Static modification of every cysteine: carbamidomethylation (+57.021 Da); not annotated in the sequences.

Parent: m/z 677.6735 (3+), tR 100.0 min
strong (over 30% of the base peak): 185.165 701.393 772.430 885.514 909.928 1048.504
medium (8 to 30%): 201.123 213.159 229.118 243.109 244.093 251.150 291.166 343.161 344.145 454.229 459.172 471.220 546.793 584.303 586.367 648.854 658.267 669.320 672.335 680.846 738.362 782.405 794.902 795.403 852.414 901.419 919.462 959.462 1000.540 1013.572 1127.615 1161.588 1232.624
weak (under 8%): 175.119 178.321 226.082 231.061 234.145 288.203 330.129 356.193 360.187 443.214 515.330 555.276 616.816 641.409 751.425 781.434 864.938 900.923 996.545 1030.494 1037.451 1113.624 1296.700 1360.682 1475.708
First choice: IVDDLDQAIEHINTYGSK
Conf.: 0.99
Mods: none
Formula: C88H139N23O32
Explained intensity: 54%
Bonds covered: 16 of 17
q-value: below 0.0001
Observed mass: 2029.999 Da
Order not fixed by the main ion series: S17-K18
Interpreted peaks:
ion	m/z
a2+	185.165
y16++	909.928
y9+	1048.504
y10+	1161.588
y8+	919.462
b2+	213.159
y11+	1232.624
y17++	959.462
y6+	669.320
y13++	738.362
y12-NH3++	672.335
y3+	291.166
y7+	782.405
y15++	852.414
y14++ M+1	795.403
int(DDL)	344.145
y16-NH3++	901.419
int(DQ)	244.093
int(DDLD)	459.172
int(HI)	251.150
y12++	680.846
y14++	794.902
y4+	454.229
y13+	1475.708
y5+	555.276
int(VDD)	330.129
y16-H2O++	900.923
y2+	234.145
y11++	616.816
y9-H2O+	1030.494
b4+	443.214
y12+	1360.682
int(DD)	231.061
Apparently also in the isolation window: DINQLADANLLR, charge 2, m/z 678.37; its peaks: y1+ 175.119, b2+ 229.118, y2+ 288.203, b3+ 343.161, b4+ 471.220, y4+ 515.330, b5+ 584.303, y5+ 586.367, y6+ 701.393, y7+ 772.430, y8+ 885.514, y9+ 1013.572, y10+ 1127.615

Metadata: The digestion used trypsin. Fragmentation | HCD.